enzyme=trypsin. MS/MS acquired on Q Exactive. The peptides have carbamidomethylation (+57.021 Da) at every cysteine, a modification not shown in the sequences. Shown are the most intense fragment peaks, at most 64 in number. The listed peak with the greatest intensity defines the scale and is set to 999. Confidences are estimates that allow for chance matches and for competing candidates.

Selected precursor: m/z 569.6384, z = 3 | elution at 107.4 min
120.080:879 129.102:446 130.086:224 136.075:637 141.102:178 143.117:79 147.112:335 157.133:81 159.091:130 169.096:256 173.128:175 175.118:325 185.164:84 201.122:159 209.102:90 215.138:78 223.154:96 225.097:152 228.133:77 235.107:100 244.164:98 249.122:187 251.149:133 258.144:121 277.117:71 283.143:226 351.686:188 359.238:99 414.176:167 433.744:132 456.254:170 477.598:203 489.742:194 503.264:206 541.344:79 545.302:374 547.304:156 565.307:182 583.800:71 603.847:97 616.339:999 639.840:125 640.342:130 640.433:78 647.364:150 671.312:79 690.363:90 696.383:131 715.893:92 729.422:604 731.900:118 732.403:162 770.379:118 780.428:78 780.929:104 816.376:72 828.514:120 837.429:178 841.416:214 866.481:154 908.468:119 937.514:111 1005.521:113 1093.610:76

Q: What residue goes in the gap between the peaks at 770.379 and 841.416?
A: Delta = 71.037; match: alanine (A) (residue mass 71.037).

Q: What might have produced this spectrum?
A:
1) FEHSIGVAHLAGELAR - 99%

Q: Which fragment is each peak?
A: y6 = 616.339; imm F = 120.080; y7 = 729.422; y5 = 545.302; y1 = 175.118; b8 = 841.416; y14^3+ = 477.598; b9^2+ = 489.742; a2 = 249.122; int(SI-CO) = 173.128; b3 = 414.176; int(SI) = 201.122; y11^2+ = 547.304; y8 = 866.481; int(HS) = 225.097; y13^2+ = 647.364; int(HL) = 251.149; y8^2+ = 433.744; int(SIG) = 258.144; b7 = 770.379; y9 = 937.514; y3 = 359.238; y12^2+ = 603.847; int(HL-CO) = 223.154; y14^2+ = 715.893; int(AH) = 209.102; b6 = 671.312; int(GVA) = 228.133; y11 = 1093.610; b2 = 277.117